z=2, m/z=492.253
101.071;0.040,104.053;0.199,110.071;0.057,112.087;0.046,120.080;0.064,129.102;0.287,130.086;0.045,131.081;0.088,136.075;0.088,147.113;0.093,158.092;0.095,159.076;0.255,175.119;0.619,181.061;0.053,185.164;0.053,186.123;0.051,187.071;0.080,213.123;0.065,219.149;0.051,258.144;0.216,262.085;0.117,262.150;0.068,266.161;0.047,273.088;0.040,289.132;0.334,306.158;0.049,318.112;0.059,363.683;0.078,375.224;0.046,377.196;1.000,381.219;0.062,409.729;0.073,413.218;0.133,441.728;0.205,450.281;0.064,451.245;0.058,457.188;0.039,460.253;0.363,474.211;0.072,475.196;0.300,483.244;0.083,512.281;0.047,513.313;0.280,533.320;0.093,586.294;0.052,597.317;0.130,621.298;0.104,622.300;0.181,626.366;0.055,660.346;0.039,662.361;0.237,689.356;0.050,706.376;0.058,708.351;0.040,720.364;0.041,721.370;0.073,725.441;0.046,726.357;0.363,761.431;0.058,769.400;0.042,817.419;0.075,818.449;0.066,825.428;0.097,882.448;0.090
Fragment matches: 147.113: y1 +K; 450.281: y3 +FR; 597.317: y4 +M[+15.9949]; 726.357: y5 +E; 363.683: y5²⁺; 825.428: y6 +V; 413.218: y6²⁺; 882.448: y7 +G; 441.728: y7²⁺; 159.076: b2 +TG; 258.144: b3 +V; 129.102: y1-H2O; 130.086: y1-NH3; 533.320: y4-CH4SO; 662.361: y5-CH4SO; 708.351: y5-H2O; 761.431: y6-CH4SO; 381.219: y6-CH4SO²⁺; 818.449: y7-CH4SO; 409.729: y7-CH4SO²⁺; 131.081: a2; 460.253: prec-CH4SO²⁺; 483.244: prec-H2O²⁺; 104.053: imm. M; 112.087: imm. R-NH3; 120.080: imm. F
First choice: TGVEM[+15.9949]FRK
Chance of being right: 99%
Chemical formula: C42H70N12O13S; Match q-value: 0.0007; Measured neutral mass: 982.491 Da; Specificity: one end was not made by the enzyme; Order not shown by the fragments: F6-R7

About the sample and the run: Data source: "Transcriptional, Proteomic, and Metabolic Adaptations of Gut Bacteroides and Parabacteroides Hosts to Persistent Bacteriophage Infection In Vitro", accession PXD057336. The protease used was trypsin. Instrument: Orbitrap Exploris 480 (fragmentation by HCD).